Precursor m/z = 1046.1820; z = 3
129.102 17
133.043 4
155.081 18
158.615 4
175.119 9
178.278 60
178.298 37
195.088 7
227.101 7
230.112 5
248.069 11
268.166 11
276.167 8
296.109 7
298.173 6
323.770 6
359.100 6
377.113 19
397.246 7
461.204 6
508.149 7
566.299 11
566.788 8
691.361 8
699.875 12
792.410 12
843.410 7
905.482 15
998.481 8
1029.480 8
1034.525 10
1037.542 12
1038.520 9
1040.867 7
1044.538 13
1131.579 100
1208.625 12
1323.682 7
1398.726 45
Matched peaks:
  175.119 y1
  691.361 y6
  792.410 y7
  905.482 y8
  1034.525 y9
  1131.579 y10
  566.299 y10²⁺
  1398.726 y13
  699.875 y13²⁺
  248.069 b2
  377.113 b3
  508.149 b4
  359.100 b3-H2O
  133.043 a1
  155.081 internal-PG
  227.101 internal-PE
  230.112 internal-TQ
  268.166 internal-PGL
  276.167 internal-FK
  298.173 internal-PSL
  397.246 internal-PSLV
  461.204 internal-SEML
Peptide: C[Carbamidomethyl]SEMLFKPSLVGC[Carbamidomethyl]TQPGLPELTATC[Carbamidomethyl]LAR (good)
Modified residues: carbamidomethylation on C1, carbamidomethylation on C13 and carbamidomethylation on C25; Chemical formula: C134H222N36O42S4; Theoretical neutral mass: 3135.5225 Da; Error: +0.5 ppm; Bond coverage: 10 of 27; Source protein: Actin-like protein 7B (Actl7b, Q9QY83); Residues: 301-328; Residues the ladder does not order: C1-S2, L5-Q15, P16-L18, A23-A27

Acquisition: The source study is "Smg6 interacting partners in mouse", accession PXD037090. In terms of species, the sample is from Mus musculus. The sample: material: chromatoid body from testis; genotype: Smg6 germ-cell conditional knockout (Ngn3-Cre); extract: DDX4 immunoprecipitation (chromatoid body isolation). Proteins were digested with trypsin. Spectra were recorded on LTQ Orbitrap Elite using HCD fragmentation.